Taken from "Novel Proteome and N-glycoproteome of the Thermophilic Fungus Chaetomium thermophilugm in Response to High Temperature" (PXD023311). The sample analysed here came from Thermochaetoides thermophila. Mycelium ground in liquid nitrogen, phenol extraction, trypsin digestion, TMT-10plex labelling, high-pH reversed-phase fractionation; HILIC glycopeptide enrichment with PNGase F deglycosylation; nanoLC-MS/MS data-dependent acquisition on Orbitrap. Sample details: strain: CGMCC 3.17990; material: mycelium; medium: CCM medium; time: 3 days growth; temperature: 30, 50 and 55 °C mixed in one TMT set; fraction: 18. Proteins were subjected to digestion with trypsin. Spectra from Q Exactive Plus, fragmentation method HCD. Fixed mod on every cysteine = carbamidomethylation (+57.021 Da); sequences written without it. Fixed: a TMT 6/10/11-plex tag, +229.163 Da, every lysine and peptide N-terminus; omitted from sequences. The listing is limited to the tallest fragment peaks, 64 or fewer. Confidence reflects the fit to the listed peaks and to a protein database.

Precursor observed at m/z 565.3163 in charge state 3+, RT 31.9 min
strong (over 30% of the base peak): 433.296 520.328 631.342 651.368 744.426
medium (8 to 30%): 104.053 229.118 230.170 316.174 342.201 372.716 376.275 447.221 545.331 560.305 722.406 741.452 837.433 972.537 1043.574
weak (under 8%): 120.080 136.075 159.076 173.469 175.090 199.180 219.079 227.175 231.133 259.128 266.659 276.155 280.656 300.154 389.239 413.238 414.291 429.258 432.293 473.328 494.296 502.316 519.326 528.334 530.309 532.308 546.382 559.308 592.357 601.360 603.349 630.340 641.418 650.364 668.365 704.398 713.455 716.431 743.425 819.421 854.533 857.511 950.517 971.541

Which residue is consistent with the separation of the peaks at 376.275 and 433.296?
Gap: 57.021 | Match: glycine (G) | Residue mass: 57.021

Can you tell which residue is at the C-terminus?
Residue: lysine (K).

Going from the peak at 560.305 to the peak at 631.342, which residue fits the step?
Gap: 71.037 | Match: alanine (A) | Residue mass: 71.037

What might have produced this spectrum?
GCLALLDAMSGK
Est. probability: 99%

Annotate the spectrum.
104.05 -> immonium M; 199.18 -> int. LL-CO; 219.08 -> int. MS; 227.18 -> int. LL; 229.12 -> int. LD; 230.17 -> tag ion; 300.15 -> int. LDA; 342.20 -> int. LLD; 376.28 -> y(1); 413.24 -> int. ALLD; 433.30 -> y(2); 447.22 -> b(2); 502.32 -> y(3)-H2O; 520.33 -> y(3); 532.31 -> y(8)²⁺; 559.31 -> p-H2O³⁺; 560.31 -> b(3); 603.35 -> a(4); 631.34 -> b(4); 651.37 -> y(4); 704.40 -> y(5)-H2O; 716.43 -> a(5); 722.41 -> y(5); 744.43 -> b(5); 819.42 -> y(6)-H2O; 837.43 -> y(6); 857.51 -> b(6); 950.52 -> y(7); 972.54 -> b(7); 1043.57 -> b(8)

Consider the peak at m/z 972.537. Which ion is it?
Peak at m/z 972.537, assigned b(7): the first 7 residues (GCLALLD), charge 1+.